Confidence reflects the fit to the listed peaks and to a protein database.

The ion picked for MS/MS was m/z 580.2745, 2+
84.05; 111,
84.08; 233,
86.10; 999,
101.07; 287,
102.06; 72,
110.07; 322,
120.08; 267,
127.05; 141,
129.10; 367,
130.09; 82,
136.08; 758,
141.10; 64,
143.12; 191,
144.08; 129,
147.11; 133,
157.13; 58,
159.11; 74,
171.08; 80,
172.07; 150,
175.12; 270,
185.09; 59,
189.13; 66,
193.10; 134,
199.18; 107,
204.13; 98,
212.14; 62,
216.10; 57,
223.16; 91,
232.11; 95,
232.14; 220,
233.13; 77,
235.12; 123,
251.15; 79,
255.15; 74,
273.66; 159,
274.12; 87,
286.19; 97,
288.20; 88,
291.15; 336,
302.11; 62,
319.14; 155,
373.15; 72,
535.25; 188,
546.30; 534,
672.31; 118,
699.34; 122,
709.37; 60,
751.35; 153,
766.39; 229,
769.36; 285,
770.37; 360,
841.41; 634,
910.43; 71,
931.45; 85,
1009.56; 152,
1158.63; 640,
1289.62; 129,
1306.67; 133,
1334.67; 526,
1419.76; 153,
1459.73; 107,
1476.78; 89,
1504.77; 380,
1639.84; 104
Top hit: (+57.02)-NFAAC(+57.02)NHLR (0.60)
Annotation: immonium L/I (86.10), y7+ (841.41), y6+ (770.37), a2+ (291.15), immonium H (110.07), y1+ (175.12), immonium F (120.08), b2+ (319.14), b1+ (172.07), a1+ (144.08), y5+ (699.34), y2+ (288.20), b3-NH3+ (373.15), b2-NH3+ (302.11)

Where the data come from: This sample is of Mus musculus origin. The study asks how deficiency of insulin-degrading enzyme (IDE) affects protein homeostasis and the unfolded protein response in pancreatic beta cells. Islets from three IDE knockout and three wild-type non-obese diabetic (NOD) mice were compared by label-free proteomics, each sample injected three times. Digestion: trypsin. Spectra from timsTOF. The peak lists were processed by MaxQuant, which moves fragments of known charge to their 1+ m/z.